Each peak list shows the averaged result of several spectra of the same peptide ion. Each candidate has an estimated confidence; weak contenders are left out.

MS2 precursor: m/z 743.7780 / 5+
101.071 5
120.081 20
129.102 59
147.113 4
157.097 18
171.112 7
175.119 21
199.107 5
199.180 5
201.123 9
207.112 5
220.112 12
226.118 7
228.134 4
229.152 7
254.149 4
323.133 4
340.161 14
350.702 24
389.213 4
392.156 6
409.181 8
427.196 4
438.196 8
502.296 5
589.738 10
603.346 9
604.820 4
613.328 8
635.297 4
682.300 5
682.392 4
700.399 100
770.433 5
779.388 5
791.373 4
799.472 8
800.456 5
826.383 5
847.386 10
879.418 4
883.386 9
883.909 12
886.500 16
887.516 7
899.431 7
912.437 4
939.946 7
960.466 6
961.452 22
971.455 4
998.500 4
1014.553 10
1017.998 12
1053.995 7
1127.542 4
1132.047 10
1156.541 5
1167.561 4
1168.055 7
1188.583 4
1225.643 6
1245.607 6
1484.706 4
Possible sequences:
1) GVSFEIEHVEKDNPPQDLIDLNPNQSVPTLVDR, 99%
Mods: none; Molecular formula: C162H256N44O56; Calculated monoisotopic mass: 3713.8537 Da; Cleavages seen: 19 of 32; Protein's organism: Escherichia coli; Order not fixed by the main ion series: G1-V2, S3-H8, K11-N13, P15-D17, I19-D20, P23-N24, V31-D32
Explained peaks: immonium Q at 101.07, immonium F at 120.08, a2 at 129.10, b2 at 157.10, internal PT-CO at 171.11, y1 at 175.12, internal PT at 199.11, b3-H2O at 226.12, internal LN at 228.13, internal PNQ at 340.16, y6²⁺ at 350.70, y3 at 389.21, internal PNQS at 427.20, internal PPQD at 438.20, y4 at 502.30, y5 at 603.35, y11-NH3²⁺ at 604.82, y11²⁺ at 613.33, y6-H2O at 682.39, y6 at 700.40, b14²⁺ at 791.37, y7 at 799.47, y8 at 886.50, y8+i at 887.52, b8 at 899.43, b17²⁺ at 961.45, b9 at 998.50, y9 at 1014.55, b18²⁺ at 1018.00, b10 at 1127.54, b20²⁺ at 1132.05, b21²⁺ at 1188.58, y11 at 1225.64, b22²⁺ at 1245.61, b13 at 1484.71

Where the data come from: The sample material stems from Escherichia coli. Fragmentation: HCD.